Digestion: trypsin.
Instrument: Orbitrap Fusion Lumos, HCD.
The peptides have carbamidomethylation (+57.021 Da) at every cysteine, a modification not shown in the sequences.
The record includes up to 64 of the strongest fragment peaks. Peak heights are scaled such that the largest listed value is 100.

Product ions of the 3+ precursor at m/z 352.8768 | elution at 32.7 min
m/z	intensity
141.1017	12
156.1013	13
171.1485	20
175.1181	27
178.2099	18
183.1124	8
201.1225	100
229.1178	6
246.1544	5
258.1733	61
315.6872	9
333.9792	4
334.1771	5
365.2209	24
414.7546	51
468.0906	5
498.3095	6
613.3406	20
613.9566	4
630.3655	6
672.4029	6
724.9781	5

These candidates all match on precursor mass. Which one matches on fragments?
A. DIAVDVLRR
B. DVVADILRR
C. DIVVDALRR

The answer is C. Matched b and y ions by option: 3 for A, 2 for B and 7 for C.

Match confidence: high, 99%
Fragment annotation: 201.1225 -> a2; 258.1733 -> y4²⁺; 414.7546 -> y7²⁺; 175.1181 -> y1; 365.2209 -> y6²⁺; 613.3406 -> y5-NH3; 315.6872 -> y5²⁺; 498.3095 -> y4-NH3; 229.1178 -> b2; 630.3655 -> y5